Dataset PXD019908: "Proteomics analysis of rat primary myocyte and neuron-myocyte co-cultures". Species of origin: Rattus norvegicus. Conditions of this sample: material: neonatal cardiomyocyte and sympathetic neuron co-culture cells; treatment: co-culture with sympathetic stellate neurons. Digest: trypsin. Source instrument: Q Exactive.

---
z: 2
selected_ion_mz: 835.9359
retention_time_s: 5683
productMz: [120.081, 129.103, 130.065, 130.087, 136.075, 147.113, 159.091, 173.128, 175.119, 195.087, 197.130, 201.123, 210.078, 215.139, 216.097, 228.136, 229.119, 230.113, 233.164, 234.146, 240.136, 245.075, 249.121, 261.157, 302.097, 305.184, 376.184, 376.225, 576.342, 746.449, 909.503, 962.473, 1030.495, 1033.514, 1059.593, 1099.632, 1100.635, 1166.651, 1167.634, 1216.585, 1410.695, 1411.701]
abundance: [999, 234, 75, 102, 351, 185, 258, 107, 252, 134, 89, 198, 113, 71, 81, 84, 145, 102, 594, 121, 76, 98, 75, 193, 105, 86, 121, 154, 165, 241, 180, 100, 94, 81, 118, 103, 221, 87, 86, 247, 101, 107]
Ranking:
#1 FLDEGSLYGLSIAASK (near certain, 99%)
Modifications: none; Molecular formula: C76H119N17O25; Monoisotopic mass: 1669.8563 Da; Precursor mass error: +0.6 ppm; Share of listed intensity explained: 64%; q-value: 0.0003; Protein: U3 small nucleolar RNA-associated protein 18 homolog (Utp18, A0A8I5ZPJ9); Species: Rattus norvegicus; Order not fixed by the main ion series: F1-L2, G5-L7, G9-L10, S11-I12
Fragment matches:
mz,ion
120.081,imm F
129.103,y1-H2O
130.087,y1-NH3
136.075,imm Y
147.113,y1
173.128,internal-SL-CO
201.123,internal-SL
229.119,internal-LD
230.113,internal-AAS
233.164,a2
234.146,y2
261.157,b2
305.184,y3
376.184,b3
376.225,y4
576.342,y6
746.449,y8
909.503,y9
1166.651,y12
1410.695,y14
1411.701,y14 iso1